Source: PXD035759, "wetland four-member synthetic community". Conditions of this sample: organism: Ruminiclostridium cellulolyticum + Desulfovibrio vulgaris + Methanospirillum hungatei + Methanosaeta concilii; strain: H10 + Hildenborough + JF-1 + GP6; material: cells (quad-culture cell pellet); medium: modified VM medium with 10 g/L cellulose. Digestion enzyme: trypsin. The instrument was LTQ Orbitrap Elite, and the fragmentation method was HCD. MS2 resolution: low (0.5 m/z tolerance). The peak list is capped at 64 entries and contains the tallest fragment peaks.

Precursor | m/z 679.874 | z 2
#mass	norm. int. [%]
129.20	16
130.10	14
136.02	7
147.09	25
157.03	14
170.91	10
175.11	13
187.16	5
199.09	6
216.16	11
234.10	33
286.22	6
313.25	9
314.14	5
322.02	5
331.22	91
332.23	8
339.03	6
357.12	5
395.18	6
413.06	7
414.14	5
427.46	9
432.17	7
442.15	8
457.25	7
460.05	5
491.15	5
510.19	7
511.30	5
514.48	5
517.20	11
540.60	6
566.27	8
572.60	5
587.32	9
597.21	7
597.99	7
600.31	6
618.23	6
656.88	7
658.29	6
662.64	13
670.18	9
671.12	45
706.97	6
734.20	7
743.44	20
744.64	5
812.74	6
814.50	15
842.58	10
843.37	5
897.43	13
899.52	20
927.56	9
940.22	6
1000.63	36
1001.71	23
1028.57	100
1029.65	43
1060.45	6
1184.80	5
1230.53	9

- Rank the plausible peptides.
  RFQPITVGEPSK
Certainty: confident

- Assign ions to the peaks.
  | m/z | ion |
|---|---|
| 147.09 | y1 |
| 234.10 | y2 |
| 331.22 | y3 |
| 517.20 | y5 |
| 927.56 | y9 |
| 432.17 | b3 |
| 743.44 | b6 |
| 842.58 | b7 |
| 899.52 | b8 |
| 1028.57 | b9 |
| 216.16 | y2-H2O |
| 313.25 | y3-H2O |
| 442.15 | y4-H2O |
| 286.22 | b2-H2O |
| 814.50 | a7 |
| 129.20 | a1 or y1-H2O |
| 671.12 | parent-H2O^2 |
| 1029.65 | b9 isotope |

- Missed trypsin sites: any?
  1 missed: after R1.

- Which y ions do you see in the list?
  y1, y2, y3, y5 and y9.